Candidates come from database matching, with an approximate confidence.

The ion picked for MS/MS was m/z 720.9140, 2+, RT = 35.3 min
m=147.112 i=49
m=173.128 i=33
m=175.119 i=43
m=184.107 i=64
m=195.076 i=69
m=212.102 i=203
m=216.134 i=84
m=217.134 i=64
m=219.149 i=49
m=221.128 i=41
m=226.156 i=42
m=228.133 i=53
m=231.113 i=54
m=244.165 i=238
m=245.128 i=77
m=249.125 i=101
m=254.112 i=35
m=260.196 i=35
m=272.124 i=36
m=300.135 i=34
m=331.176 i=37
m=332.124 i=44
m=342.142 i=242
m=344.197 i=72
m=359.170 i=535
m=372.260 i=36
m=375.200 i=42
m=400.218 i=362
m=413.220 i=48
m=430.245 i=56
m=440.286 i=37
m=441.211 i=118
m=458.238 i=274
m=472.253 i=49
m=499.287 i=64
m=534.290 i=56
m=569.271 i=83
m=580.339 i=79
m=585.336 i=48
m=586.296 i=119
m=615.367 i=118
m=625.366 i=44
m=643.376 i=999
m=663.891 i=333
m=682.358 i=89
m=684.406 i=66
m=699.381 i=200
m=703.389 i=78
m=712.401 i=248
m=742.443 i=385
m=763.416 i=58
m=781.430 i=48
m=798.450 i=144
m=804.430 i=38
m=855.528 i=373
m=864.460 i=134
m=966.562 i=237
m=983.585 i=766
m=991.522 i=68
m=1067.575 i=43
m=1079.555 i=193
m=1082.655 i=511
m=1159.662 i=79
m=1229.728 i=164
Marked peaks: 147.11 y1 +K, 244.17 y2 +P, 372.26 y3 +K, 643.38 y6 +PSS, 742.44 y7 +V, 855.53 y8 +L, 983.59 y9 +Q, 1082.66 y10 +V, 1229.73 y11 +F, 615.37 y11^2, 663.89 y12^2 +P, 212.10 b2 +NP, 359.17 b3 +F, 458.24 b4 +V, 586.30 b5 +Q, 699.38 b6 +L, 798.45 b7 +V, 226.16 y2-H2O, 625.37 y6-H2O, 966.56 y9-NH3, 195.08 b2-NH3, 342.14 b3-NH3, 441.21 b4-NH3, 569.27 b5-NH3, 682.36 b6-NH3, 184.11 a2, 331.18 a3, 430.25 a4, 712.40 parent-NH3^2, 216.13 int. SK, 217.13 int. PF-CO, 228.13 int. VQ, 245.13 int. PF, 254.11 int. PSS-H2O, 272.12 int. PSS, 344.20 int. PFV, 375.20 int. FVQ, 400.22 int. PSSK, 440.29 int. VQLV, 472.25 int. PFVQ, 585.34 int. PFVQL, 684.41 int. PFVQLV
Proposed peptides:
1. NPFVQLVPSSKPK, probability 99%
Modifications: none
Formula: C67H109N17O18
Theoretical neutral mass: 1439.8136 Da
Cleavages seen: 10 of 12
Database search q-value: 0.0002
Residues whose order the peaks leave open: P8-S10

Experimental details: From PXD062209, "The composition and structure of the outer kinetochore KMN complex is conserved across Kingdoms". Species of origin: Arabidopsis thaliana. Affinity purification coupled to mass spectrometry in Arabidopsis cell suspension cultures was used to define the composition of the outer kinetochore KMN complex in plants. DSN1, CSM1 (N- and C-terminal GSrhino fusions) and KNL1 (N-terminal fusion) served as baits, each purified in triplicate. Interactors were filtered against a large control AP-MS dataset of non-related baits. Experimental condition: material: cell suspension culture; extract: GSrhino affinity purification, on-bead digest. Protein digestion was performed with trypsin. The measurements were made on Q Exactive.